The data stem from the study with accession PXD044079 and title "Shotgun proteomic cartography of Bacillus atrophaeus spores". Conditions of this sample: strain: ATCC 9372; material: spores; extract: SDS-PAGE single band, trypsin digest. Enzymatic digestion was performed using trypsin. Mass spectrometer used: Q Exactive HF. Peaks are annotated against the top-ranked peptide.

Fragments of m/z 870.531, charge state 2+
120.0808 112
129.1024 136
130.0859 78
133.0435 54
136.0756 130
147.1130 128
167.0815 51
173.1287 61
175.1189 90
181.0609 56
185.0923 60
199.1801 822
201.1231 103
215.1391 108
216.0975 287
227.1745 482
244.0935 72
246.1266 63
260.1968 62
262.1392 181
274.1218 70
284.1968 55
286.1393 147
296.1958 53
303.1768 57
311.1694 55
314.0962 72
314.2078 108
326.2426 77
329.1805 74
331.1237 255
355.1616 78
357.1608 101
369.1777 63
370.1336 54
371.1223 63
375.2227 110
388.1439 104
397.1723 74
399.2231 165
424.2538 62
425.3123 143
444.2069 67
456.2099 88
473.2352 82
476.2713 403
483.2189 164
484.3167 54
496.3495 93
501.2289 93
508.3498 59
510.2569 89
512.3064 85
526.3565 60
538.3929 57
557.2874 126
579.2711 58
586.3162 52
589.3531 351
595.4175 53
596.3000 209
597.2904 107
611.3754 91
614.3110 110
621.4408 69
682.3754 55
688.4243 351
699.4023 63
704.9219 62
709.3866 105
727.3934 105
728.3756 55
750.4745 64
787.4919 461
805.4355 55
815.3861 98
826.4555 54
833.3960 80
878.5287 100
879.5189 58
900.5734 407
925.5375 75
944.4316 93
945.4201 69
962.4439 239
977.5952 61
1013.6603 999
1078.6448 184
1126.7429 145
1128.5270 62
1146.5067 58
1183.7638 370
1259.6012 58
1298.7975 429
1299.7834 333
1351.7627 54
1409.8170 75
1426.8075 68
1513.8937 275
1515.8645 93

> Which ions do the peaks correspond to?
1013.66 is y9 | 199.18 is a2 | 227.17 is b2 | 787.49 is y7 | 1298.80 is y12 | 900.57 is y8 | 476.27 is y4 | 1183.76 is y11 | 589.35 is y5 | 688.42 is y6 | 216.10 is internal SQ | 1513.89 is y14 | 331.12 is internal SQD | 596.30 is b6-18 | 262.14 is y2 | 399.22 is internal DGIL | 286.14 is internal DGI | 1126.74 is y10 | 425.31 is internal LIVV | 129.10 is y1-18 | 147.11 is y1 | 557.29 is b5 | 375.22 is y3 | 614.31 is b6 | 314.21 is b3 | 215.14 is internal IT | 597.29 is b6-17 | 727.39 is b7 | 709.39 is b7-18 | 388.14 is internal SQDG | 201.12 is internal LS | 130.09 is y1-17 | 326.24 is internal LIV | 1409.82 is y13-17 | 329.18 is internal LSQ | 244.09 is internal QD | 444.21 is internal LSQD | 699.40 is a7 | 424.25 is b4-18 | 704.92 is y13-18(2+) | 173.13 is internal LS-28 | 311.17 is internal LSQ-18 | 284.20 is internal GIL | 296.20 is b3-18 | 586.32 is a6

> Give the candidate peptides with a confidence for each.
LLSQDGILIVVITLDK, probability 99%

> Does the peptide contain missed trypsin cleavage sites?
None present.

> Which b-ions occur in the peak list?
b2, b3, b5, b6 and b7.

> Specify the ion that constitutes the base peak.
Ion: y9. m/z: 1013.6603. Corresponds to the last 9 residues (LIVVITLDK), charge 1+.

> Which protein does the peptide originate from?
Ribonuclease J (rnj, A0ABN3ZBL5), residues 460 to 475.